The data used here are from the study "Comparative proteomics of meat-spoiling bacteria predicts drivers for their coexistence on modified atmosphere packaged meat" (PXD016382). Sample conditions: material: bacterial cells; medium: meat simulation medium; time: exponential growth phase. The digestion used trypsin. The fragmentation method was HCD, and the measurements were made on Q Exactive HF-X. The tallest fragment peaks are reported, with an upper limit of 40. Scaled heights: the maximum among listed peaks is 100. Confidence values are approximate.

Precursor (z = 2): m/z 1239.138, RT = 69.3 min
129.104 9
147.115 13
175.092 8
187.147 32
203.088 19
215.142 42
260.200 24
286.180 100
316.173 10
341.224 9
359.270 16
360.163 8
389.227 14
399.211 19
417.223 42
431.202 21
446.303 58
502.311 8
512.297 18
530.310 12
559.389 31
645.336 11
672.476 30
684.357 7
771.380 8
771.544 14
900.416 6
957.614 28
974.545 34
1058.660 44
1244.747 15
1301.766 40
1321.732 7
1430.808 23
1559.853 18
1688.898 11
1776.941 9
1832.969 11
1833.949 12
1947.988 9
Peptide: TIAMLDGSEEEGWTGEVLLSVLK (prob. 90%)
Modified residues: none; Formula: C109H177N25O38S; Calculated mass: 2476.2407 Da; Matched intensity: 89%; From protein: Uncharacterized protein (CKN69_13170, A0A2R8A294); Residues: 75-97
Peak annotations:
129.104 9 y1-H2O+
147.115 13 y1+
175.092 8 int AM-CO
187.147 32 a2+
203.088 19 int AM
215.142 42 b2+
260.200 24 y2+
286.180 100 b3+
316.173 10 int IAM
341.224 9 ?
359.270 16 y3+
360.163 8 int MLD
389.227 14 a4+
399.211 19 b4-H2O+
417.223 42 b4+
431.202 21 int AMLD
446.303 58 y4+
502.311 8 a5+
512.297 18 b5-H2O+
530.310 12 b5+
559.389 31 y5+
645.336 11 b6+
672.476 30 y6+
684.357 7 ?
771.380 8 b8-H2O+
771.544 14 y7+
900.416 6 ?
957.614 28 y9+
974.545 34 ?
1058.660 44 y10+
1244.747 15 y11+
1301.766 40 y12+
1321.732 7 ?
1430.808 23 y13+
1559.853 18 y14+
1688.898 11 y15+
1776.941 9 ?
1832.969 11 ?
1833.949 12 ?
1947.988 9 y18+